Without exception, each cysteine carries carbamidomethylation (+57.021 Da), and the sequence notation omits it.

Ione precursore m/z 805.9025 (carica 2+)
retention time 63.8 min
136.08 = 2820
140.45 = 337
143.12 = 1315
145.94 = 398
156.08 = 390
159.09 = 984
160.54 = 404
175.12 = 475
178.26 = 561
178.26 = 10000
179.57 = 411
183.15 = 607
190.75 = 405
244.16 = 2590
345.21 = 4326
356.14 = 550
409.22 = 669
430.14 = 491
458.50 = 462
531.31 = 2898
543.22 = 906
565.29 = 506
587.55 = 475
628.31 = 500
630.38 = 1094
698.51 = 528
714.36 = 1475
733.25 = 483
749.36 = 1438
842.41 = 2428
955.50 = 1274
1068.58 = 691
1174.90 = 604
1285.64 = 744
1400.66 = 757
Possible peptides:
#1 LPDGCLLQGTFYAR | 99%
Theoretical neutral mass: 1609.7923 Da
Backbone bonds with an ion: 9 of 13
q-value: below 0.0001
Protein match: UBX domain-containing protein 6 (UBXN6, A0A0A0MWB0)
Protein positions: 343-356
Observed mass: 1609.790 Da
Residues the ladder does not order: G4-C5, G9-F11, Y12-A13
Ion assignments: {"y1": 175.12, "y3": 409.22, "y6": 714.36, "y7": 842.41, "y8": 955.50, "y9": 1068.58, "y11": 1285.64, "y12": 1400.66, "y13 2+": 749.36, "b5": 543.22, "a2": 183.15, "imm(Y)": 136.08}

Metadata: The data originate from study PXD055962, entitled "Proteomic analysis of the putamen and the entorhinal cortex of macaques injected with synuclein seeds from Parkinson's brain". Digest: trypsin. The mass spectrometer used was Orbitrap Fusion Lumos, with HCD as the fragmentation method.